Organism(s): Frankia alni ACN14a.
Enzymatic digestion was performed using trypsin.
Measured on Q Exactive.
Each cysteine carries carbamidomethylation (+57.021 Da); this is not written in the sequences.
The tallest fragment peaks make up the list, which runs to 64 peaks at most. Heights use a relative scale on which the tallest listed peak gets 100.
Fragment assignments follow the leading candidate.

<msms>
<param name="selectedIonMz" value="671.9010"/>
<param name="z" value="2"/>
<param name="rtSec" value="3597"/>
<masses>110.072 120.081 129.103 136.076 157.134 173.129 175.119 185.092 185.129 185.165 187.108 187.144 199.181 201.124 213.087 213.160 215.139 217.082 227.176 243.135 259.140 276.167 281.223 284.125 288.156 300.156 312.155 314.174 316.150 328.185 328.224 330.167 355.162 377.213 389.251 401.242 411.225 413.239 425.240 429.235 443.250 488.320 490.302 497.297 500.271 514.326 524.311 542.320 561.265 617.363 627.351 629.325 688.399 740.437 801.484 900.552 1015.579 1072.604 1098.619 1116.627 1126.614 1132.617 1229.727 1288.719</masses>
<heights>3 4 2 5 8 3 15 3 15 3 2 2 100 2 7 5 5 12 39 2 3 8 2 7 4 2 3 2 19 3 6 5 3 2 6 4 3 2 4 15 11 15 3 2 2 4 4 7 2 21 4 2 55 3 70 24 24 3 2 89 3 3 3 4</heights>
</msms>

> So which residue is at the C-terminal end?
R, arginine.

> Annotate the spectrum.
175.119 y1 +R, 276.167 y2 +T, 389.251 y3 +I, 488.320 y4 +V, 617.363 y5 +E, 688.399 y6 +A, 801.484 y7 +L, 401.242 y7 2+, 900.552 y8 +V, 1015.579 y9 +D, 1116.627 y10 +T, 227.176 b2 +LI, 328.224 b3 +T, 443.250 b4 +D, 542.320 b5 +V, 259.140 y2-NH3, 1098.619 y10-H2O, 425.240 b4-H2O, 524.311 b5-H2O, 199.181 a2, 514.326 a5, 157.134 LA-CO internal, 185.129 LA internal, 185.165 VL-CO internal, 187.144 IT-CO internal, 213.160 VL internal, 215.139 IT internal, 217.082 TD internal, 300.156 AEV internal, 312.155 ITD-H2O internal, 314.174 LAE internal, 316.150 TDV internal, 328.185 DVL internal, 330.167 ITD internal, 413.239 VLAE internal, 429.235 ITDV internal

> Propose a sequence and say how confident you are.
LITDVLAEVITR (prob. 0.99)

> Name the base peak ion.
The ion a2 accounts for m/z 199.181: the first 2 residues (LI), charge 1+, minus CO.